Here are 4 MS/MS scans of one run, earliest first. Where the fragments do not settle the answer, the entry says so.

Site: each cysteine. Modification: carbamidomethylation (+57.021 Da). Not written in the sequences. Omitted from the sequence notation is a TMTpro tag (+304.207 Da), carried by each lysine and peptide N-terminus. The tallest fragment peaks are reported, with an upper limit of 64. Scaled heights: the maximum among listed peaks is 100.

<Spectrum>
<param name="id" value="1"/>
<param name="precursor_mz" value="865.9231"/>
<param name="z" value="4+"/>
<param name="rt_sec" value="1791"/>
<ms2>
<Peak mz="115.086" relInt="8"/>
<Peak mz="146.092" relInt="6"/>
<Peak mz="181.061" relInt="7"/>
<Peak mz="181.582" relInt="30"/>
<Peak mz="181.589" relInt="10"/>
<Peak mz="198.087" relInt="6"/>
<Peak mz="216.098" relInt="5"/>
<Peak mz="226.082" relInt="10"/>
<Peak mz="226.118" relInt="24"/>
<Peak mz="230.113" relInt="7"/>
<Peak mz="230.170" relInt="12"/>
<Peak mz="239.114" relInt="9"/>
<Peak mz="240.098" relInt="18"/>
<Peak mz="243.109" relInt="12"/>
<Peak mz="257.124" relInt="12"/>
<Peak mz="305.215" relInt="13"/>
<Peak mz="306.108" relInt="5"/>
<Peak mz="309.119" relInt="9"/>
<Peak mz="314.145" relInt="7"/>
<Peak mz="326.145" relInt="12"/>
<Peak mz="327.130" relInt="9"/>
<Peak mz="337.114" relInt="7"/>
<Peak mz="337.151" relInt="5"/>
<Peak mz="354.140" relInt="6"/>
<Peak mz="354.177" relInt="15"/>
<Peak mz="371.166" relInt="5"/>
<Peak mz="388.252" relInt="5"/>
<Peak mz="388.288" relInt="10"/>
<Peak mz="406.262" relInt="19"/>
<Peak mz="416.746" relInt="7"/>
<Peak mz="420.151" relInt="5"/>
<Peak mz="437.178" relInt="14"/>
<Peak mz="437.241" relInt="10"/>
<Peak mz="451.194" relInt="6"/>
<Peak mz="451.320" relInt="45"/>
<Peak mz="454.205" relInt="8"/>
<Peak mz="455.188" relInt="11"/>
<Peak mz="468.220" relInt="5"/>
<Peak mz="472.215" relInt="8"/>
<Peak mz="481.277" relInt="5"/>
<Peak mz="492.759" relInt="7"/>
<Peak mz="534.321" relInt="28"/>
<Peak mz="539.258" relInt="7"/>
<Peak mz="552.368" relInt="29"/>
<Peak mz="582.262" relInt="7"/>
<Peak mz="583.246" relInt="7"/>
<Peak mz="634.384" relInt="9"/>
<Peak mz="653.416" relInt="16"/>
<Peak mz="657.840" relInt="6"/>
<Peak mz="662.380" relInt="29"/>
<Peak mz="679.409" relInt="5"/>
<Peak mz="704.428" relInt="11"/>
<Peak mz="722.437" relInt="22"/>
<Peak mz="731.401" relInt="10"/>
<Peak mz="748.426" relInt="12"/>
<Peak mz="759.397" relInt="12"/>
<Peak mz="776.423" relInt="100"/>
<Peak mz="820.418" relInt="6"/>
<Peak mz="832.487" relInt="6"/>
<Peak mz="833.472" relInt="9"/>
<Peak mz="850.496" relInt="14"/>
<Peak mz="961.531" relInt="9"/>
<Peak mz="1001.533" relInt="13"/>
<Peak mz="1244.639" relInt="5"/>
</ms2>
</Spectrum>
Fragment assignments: y1 +K = 451.320, y2 +T = 552.368, y3 +T = 653.416, y4 +S[+79.9663] = 820.418, b1 +T = 406.262, b2 +Q = 534.321, b3 +Q = 662.380, b4 +N = 776.423, b6 +PQ = 1001.533, y4-H3PO4 = 722.437, y5-H3PO4 = 850.496, b4-NH3 = 759.397, a3 = 634.384, a4 = 748.426, NT-H2O internal = 198.087, NT internal = 216.098, PQ internal = 226.118, TQ internal = 230.113, QN internal = 243.109, QQ internal = 257.124, QNA internal = 314.145, PQQ internal = 354.177, QQN internal = 371.166, QQNP internal = 468.220, QQNT internal = 472.215, PQQNA internal = 539.258, tag ion = 305.215
Matches:
* TQQNPQQNAQQNTQQNTQQQS[+79.9663]TTK - fairly high, 90%

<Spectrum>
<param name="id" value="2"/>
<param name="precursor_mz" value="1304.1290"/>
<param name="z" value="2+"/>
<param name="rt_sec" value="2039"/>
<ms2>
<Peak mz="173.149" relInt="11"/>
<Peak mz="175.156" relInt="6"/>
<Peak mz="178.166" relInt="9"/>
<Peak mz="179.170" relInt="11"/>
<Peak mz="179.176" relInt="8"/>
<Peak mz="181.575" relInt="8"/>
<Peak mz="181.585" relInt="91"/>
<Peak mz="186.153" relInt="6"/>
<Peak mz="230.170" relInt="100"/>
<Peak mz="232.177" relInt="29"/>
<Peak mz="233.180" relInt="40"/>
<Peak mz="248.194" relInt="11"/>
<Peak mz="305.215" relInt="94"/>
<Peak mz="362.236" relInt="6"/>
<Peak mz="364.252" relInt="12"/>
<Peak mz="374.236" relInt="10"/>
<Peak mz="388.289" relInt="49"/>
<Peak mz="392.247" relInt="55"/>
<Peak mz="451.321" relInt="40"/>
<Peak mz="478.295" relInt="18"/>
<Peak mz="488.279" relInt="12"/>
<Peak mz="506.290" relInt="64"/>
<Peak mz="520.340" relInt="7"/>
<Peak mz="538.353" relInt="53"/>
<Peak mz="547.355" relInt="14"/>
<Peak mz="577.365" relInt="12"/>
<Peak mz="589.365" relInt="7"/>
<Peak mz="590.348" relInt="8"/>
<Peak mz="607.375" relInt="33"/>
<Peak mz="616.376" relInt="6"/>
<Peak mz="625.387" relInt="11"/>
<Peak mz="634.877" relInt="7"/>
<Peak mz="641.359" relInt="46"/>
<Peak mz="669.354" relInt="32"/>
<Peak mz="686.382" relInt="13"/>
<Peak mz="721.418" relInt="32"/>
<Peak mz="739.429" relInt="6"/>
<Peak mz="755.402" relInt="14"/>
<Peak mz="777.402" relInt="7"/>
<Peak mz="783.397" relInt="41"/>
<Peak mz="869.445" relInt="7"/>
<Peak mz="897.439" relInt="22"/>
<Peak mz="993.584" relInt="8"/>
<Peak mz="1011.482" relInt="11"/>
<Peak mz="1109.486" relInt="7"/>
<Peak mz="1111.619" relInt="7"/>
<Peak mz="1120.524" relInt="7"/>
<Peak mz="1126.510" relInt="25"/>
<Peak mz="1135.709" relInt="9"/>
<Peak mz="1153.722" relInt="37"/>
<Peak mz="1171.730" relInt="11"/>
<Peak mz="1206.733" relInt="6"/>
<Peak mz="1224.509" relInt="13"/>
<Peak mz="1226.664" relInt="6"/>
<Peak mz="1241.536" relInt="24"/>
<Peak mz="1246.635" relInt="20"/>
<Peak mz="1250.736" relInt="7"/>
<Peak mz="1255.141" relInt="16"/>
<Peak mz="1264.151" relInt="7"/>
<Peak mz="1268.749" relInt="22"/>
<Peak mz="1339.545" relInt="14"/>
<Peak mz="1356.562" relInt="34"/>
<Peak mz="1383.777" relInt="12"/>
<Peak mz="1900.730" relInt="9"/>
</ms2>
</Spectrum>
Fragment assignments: y1 +K = 451.321, y2 +S = 538.353, b1 +S = 392.247, b2 +N = 506.290, b3 +Y = 669.354, b4 +N = 783.397, b5 +N = 897.439, b6 +N = 1011.482, b7 +D = 1126.510, b8 +D = 1241.536, b9 +D = 1356.562, y2-H2O = 520.340, y3-H3PO4 = 607.375, y4-H3PO4 = 721.418, y5-H3PO4 = 1153.722, y6-H3PO4 = 1268.749, y7-H3PO4 = 1383.777, b2-H2O = 488.279, b7-NH3 = 1109.486, b8-NH3 = 1224.509, b9-NH3 = 1339.545, a1 = 364.252, a2 = 478.295, a3 = 641.359, a4 = 755.402, a5 = 869.445, p-H3PO4^2 = 1255.141, KN internal = 547.355, DDKN internal = 777.402, tag ion = 305.215
Matches:
* SNYNNNDDDKNS[+79.9663]SK - fairly high, 95%

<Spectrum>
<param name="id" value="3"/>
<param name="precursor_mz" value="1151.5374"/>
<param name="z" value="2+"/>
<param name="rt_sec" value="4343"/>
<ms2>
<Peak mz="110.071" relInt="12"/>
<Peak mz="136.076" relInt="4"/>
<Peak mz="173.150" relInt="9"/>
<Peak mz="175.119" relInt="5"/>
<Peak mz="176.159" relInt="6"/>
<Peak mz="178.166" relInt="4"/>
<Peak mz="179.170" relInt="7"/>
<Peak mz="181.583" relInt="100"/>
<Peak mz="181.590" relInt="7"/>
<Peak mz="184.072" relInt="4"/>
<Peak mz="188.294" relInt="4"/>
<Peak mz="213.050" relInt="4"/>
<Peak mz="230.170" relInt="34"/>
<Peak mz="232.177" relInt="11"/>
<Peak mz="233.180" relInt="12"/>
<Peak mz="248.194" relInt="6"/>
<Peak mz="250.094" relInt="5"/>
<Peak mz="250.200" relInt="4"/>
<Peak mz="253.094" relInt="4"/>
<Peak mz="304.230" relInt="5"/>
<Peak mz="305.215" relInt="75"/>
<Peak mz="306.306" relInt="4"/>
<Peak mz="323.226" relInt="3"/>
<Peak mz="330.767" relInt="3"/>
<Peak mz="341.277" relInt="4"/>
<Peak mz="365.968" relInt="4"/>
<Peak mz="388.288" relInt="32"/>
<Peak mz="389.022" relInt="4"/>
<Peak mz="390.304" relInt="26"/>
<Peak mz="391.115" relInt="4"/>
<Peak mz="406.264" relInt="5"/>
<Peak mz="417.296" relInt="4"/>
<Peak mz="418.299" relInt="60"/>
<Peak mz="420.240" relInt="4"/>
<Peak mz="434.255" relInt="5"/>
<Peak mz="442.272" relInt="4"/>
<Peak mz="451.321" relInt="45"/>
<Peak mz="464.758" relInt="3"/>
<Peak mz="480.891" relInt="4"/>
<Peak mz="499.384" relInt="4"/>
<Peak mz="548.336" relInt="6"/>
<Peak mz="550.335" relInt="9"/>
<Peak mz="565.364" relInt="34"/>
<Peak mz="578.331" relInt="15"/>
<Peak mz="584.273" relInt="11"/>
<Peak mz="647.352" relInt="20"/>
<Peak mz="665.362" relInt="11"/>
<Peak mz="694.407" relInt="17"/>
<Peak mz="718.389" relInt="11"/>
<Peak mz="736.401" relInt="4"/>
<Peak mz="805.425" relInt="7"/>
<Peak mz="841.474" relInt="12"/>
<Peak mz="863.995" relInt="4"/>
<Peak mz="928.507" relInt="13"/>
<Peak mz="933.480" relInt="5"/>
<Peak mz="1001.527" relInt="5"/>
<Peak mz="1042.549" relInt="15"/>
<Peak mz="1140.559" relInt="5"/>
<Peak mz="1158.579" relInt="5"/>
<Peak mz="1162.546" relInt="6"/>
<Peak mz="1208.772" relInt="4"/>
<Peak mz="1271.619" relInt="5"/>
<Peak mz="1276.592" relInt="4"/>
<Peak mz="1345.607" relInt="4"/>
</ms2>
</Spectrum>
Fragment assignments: y1 +K = 451.321, y2 +N = 565.364, y3 +E = 694.407, y4 +F = 841.474, y5 +S = 928.507, y6 +N = 1042.549, y8 +ND = 1271.619, b1 +L = 418.299, b2 +C = 578.331, b3 +S = 665.362, b4 +A = 736.401, y2-NH3 = 548.336, y7-NH3 = 1140.559, b3-H2O = 647.352, b4-H2O = 718.389, b5-H3PO4 = 805.425, b6-H3PO4 = 933.480, b8-H3PO4 = 1162.546, b9-H3PO4 = 1276.592, a1 = 390.304, a2 = 550.335, tag ion = 305.215
Matches:
* LCSAS[+79.9663]QNDNSFENK - high, 98%

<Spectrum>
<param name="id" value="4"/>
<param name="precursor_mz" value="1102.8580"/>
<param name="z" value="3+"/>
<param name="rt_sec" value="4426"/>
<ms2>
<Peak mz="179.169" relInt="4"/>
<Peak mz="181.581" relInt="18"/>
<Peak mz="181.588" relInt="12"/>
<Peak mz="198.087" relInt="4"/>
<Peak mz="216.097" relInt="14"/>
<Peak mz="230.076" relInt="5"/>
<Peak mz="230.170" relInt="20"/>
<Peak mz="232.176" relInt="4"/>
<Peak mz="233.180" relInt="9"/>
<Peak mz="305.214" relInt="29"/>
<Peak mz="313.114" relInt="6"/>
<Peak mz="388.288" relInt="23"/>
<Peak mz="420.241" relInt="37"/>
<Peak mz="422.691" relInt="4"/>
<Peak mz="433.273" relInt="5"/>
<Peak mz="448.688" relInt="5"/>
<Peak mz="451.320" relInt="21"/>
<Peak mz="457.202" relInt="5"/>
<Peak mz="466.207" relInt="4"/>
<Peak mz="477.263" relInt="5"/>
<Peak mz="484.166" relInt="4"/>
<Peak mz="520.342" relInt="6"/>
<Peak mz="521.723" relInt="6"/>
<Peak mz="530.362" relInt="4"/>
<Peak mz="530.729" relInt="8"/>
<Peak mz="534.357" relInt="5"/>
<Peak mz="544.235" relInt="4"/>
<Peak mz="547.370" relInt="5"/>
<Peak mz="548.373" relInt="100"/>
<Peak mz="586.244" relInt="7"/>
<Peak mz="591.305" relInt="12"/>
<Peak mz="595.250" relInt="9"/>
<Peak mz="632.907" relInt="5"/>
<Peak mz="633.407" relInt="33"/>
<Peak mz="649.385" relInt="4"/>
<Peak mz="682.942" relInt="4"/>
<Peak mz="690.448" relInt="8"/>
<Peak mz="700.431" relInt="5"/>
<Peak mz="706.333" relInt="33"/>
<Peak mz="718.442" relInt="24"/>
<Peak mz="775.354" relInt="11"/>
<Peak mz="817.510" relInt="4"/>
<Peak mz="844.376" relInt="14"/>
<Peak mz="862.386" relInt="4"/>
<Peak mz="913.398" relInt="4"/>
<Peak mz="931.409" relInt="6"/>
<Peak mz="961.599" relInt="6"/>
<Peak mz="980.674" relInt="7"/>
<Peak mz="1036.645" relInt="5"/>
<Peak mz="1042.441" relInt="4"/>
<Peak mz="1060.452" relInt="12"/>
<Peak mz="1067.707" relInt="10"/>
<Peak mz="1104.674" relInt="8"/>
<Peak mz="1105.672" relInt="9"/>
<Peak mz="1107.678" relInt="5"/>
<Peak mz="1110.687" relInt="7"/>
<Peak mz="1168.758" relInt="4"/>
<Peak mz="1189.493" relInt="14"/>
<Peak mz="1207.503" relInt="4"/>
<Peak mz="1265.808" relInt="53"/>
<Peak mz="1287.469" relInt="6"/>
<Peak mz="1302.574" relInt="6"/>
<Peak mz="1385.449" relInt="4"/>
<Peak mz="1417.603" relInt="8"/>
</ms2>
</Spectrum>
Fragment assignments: y1 +K = 451.320, y2 +P = 548.373, y3 +K = 980.674, y4 +S = 1067.707, y4^2 = 534.357, y5 +T = 1168.758, y6 +P = 1265.808, y6^2 = 633.407, y7^2 +V = 682.942, b1 +D = 420.241, b2 +G = 477.263, b3 +N = 591.305, b4 +D = 706.333, b9 = 1385.449, y2-H2O = 530.362, b5-H3PO4 = 775.354, b6-H3PO4 = 862.386, b9-H3PO4 = 1287.469, NT-H2O internal = 198.087, NT internal = 216.097, ND internal = 230.076, SK internal = 520.342, PTSK internal = 718.442, tag ion = 305.214
Matches:
* DGNDS[+79.9663]SS[+79.9663]EELDNTNVPTSKPK - low, 60%
* DGNDSS[+79.9663]S[+79.9663]EELDNTNVPTSKPK - very low, 30%
* DGNDS[+79.9663]S[+79.9663]SEELDNTNVPTSKPK - very low, 5%
Localization is not certain.

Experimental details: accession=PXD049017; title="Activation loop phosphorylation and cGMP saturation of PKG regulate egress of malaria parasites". This sample is of Plasmodium falciparum 3D7 origin. Recorded for this sample: strain: 3D7; material: schizonts; treatment: compound 2 for 2 h then washout for 15 min; extract: phosphopeptides (SMOAC TiO2 and Fe-NTA), high pH reversed-phase fraction; tmt mix: PKG-GFP control, pkg T695A and pkg T695E lines (rapamycin treated), 3 biological x 2 technical replicates; fraction: 4. Enzyme used for proteolysis: trypsin. Spectra were acquired by HCD fragmentation; the instrument was Orbitrap Eclipse.